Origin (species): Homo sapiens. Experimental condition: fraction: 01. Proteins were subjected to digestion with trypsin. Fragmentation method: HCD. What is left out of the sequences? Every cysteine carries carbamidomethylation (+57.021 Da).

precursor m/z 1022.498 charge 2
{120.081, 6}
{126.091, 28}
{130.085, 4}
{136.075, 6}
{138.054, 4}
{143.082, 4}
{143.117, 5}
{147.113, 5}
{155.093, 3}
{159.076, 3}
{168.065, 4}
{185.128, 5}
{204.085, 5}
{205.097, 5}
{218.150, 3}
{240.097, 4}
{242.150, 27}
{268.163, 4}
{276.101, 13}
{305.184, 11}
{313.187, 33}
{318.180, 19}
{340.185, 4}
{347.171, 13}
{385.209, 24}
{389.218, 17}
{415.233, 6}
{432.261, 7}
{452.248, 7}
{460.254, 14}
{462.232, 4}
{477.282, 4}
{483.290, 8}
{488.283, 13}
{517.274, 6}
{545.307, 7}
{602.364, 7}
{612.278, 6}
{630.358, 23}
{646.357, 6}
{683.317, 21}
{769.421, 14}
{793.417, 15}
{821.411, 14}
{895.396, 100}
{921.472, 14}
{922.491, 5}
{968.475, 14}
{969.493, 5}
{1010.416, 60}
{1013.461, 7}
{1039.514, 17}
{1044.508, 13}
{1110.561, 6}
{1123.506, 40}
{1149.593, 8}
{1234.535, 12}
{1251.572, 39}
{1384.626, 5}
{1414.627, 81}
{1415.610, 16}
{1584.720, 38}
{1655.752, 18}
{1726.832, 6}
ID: FGIAAK[Acetyl]YQIDPDACFSAK
How sure: 0.99
Alternative assignments: none
PTMs: acetylation on K6; Chemical formula: C93H138N22O28S; Explained intensity: 74%; Bonds covered: 15 of 17; Protein match: Non-selective voltage-gated ion channel VDAC1 (VDAC1, P21796); Location: 219-236; Organism: Homo sapiens; Neutral mass: 2042.981 Da; Residues the ladder does not order: F1-G2, P11-D12
Assignments: y8 at 895.396 | y12 at 1414.627 | y9 at 1010.416 | y10 at 1123.506 | y11 at 1251.572 | y13 at 1584.720 | int(AAK[Acetyl]) at 313.187 | K(ac)-NH3 immonium at 126.091 | int(AK[Acetyl]) at 242.150 | b6 at 630.358 | y6 at 683.317 | b3 at 318.180 | y14 at 1655.752 | b4 at 389.218 | b7 at 793.417 | b5 at 460.254 | b8 at 921.472 | y11-NH3 at 1234.535 | y3 at 305.184 | b10 at 1149.593 | a5 at 432.261 | y4 at 452.248 | a6 at 602.364 | y15 at 1726.832 | F immonium at 120.081 | Y immonium at 136.075 | y5 at 612.278 | K(ac) immonium at 143.117 | b2 at 205.097 | y1 at 147.113 | int(IA) at 185.128 | int(K[Acetyl]YQ) at 462.232 | y1-NH3 at 130.085 | int(AA) at 143.082 | y2 at 218.150 | int(SA) at 159.076